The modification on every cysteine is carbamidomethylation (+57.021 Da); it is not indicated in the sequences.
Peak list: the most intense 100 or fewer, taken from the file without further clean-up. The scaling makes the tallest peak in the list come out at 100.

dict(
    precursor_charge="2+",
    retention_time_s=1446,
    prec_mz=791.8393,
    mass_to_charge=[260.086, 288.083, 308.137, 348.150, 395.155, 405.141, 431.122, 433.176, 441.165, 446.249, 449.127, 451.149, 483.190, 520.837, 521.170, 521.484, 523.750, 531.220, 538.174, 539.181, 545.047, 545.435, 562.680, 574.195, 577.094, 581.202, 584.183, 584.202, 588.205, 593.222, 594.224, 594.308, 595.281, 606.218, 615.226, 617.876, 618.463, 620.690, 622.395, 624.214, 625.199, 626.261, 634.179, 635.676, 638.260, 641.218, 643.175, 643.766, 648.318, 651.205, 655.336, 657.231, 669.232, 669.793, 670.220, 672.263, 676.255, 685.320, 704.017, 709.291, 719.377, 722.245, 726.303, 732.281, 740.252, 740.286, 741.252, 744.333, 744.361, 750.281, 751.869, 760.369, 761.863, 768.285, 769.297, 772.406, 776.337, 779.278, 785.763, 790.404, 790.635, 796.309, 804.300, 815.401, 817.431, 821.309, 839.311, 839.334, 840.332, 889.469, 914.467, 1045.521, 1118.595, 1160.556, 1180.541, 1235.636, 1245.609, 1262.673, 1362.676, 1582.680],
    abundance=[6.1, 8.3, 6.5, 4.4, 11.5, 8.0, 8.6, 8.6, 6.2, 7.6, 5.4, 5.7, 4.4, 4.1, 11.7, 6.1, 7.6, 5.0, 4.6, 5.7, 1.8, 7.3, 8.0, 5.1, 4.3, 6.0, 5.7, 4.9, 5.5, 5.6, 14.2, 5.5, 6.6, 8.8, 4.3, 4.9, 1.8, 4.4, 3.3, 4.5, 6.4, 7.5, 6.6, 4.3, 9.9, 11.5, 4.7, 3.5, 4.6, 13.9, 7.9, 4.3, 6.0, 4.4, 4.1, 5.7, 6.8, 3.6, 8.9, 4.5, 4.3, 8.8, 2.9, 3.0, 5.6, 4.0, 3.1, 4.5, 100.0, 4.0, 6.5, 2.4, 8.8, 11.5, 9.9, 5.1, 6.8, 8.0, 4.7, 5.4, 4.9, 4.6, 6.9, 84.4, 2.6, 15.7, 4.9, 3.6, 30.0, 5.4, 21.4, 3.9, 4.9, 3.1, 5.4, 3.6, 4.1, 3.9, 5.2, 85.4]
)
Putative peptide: SDGYDMVAPSGEGAAR - probable, 85% or something unlisted - unlikely, 15%
Mods: none
Source protein: 3-oxoacyl-[acyl-carrier-protein] synthase 1 (CCNA_03835, A0A0H3CCM3)
Residues: 262-277
Observed mass: 1581.664 Da
Termini: one end was not made by the enzyme
Order not shown by the fragments: S1-G3, P9-R16
Peak labels:
b3: 260.086
b4-H2O: 405.141
b5: 538.174
b6-H2O: 651.205
a7: 740.286
y8: 744.361
b7-H2O: 750.281
b7: 768.285
y9: 815.401
b8-H2O: 821.309
b8: 839.334
y10: 914.467
y11: 1045.521
y12: 1160.556
prec: 1582.680

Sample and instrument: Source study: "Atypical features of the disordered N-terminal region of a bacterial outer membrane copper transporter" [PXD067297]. Organism: Caulobacter vibrioides NA1000. Conditions of this sample: strain: NA1000; medium: PYE. Protein digestion was performed with trypsin. Spectrometer: timsTOF Pro.